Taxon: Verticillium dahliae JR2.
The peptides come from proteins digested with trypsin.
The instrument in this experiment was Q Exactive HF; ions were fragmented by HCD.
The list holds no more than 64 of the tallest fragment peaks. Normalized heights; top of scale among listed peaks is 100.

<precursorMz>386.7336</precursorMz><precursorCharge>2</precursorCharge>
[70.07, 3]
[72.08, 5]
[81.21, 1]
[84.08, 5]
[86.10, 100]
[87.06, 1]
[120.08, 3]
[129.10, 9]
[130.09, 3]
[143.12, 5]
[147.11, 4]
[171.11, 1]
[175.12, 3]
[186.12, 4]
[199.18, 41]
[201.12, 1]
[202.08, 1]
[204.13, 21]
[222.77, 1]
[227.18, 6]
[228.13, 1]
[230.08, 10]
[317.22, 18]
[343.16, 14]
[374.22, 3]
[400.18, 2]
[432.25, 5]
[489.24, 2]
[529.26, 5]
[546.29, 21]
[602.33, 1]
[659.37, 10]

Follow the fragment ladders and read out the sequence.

Neutral precursor mass: 771.453 Da, from m/z 386.7336 at charge 2+.

From the C-terminus, the y series, with water plus one proton (19.018) as its origin:
y1 147.11: +128.09 = K
y2 204.13: +57.02 = G
y3 317.22: +113.09 = L/I
y4 432.25: +115.03 = D
y5 546.29: +114.04 = N
y6 659.37: +113.08 = L/I
The gap from the last y ion to the whole peptide (MH+) is 113.09, which corresponds to L/I

matched_peptide = LLNDLGK; calculated_mass = 771.449 Da. Note that the steps do not separate L from I.

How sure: 99%
Fragment annotation: imm. L/I = 86.10 | a2 = 199.18 | y2 = 204.13 | y5 = 546.29 | y3 = 317.22 | internal LND = 343.16 | y6 = 659.37 | internal ND = 230.08 | y1-H2O = 129.10 | b2 = 227.18 | imm. K-NH3 = 84.08 | y4 = 432.25 | y5-NH3 = 529.26 | internal LG-CO = 143.12 | y1 = 147.11 | y2-H2O = 186.12 | y1-NH3 = 130.09 | internal NDLG = 400.18 | internal LG = 171.11 | internal LN = 228.13 | internal ND-CO = 202.08 | imm. N = 87.06